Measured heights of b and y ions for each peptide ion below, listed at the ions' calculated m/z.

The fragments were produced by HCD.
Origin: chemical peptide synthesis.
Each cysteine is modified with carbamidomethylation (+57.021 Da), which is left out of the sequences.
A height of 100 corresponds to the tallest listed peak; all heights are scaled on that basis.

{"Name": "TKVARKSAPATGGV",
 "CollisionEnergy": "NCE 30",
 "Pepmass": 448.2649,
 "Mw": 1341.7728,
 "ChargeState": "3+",
 "ms2": {"118.086": [72, "y(1)"],"175.108": [64, "y(2)"],"230.150": [29, "b(2)"],"232.129": [16, "y(3)"],"329.218": [11, "b(3)"],"333.177": [5, "y(4)"],"421.764": [7, "b(8)²⁺"],"470.290": [6, "b(9)²⁺"],"501.267": [3, "y(6)"],"505.809": [23, "b(10)²⁺"],"507.788": [4, "y(11)²⁺"],"556.333": [27, "b(11)²⁺"],"557.322": [19, "y(12)²⁺"],"584.844": [36, "b(12)²⁺"],"613.354": [100, "b(13)²⁺"],"621.370": [3, "y(13)²⁺"],"842.521": [9, "b(8)"]}}

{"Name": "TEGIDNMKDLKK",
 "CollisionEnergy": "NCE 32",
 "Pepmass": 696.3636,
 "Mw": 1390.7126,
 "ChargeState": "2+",
 "ms2": {"147.113": [57, "y(1)"],"231.098": [89, "b(2)"],"275.208": [28, "y(2)"],"288.119": [100, "b(3)"],"388.292": [37, "y(3)"],"401.203": [6, "b(4)"],"438.752": [6, "y(7)²⁺"],"496.266": [13, "y(8)²⁺"],"502.721": [2, "b(9)²⁺"],"503.319": [23, "y(4)"],"516.230": [10, "b(5)"],"552.808": [9, "y(9)²⁺"],"581.318": [97, "y(10)²⁺"],"623.311": [6, "b(11)²⁺"],"631.414": [18, "y(5)"],"645.840": [20, "y(11)²⁺"],"761.313": [5, "b(7)"],"762.454": [16, "y(6)"],"876.497": [29, "y(7)"],"991.524": [79, "y(8)"],"1004.435": [33, "b(9)"],"1104.608": [9, "y(9)"],"1117.519": [24, "b(10)"],"1161.630": [71, "y(10)"],"1245.614": [11, "b(11)"],"1290.672": [2, "y(11)"]}}

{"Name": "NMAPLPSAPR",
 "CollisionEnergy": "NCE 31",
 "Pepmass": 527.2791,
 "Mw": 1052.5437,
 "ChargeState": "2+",
 "ms2": {"175.119": [1, "y(1)"],"246.091": [46, "b(2)"],"264.150": [7, "y(5)²⁺"],"272.172": [2, "y(2)"],"317.128": [29, "b(3)"],"320.692": [1, "y(6)²⁺"],"343.209": [1, "y(3)"],"369.219": [4, "y(7)²⁺"],"404.737": [3, "y(8)²⁺"],"414.181": [1, "b(4)"],"430.241": [1, "y(4)"],"527.294": [39, "y(5)"],"640.378": [4, "y(6)"],"737.430": [100, "y(7)"],"808.468": [23, "y(8)"],"939.508": [1, "y(9)"]}}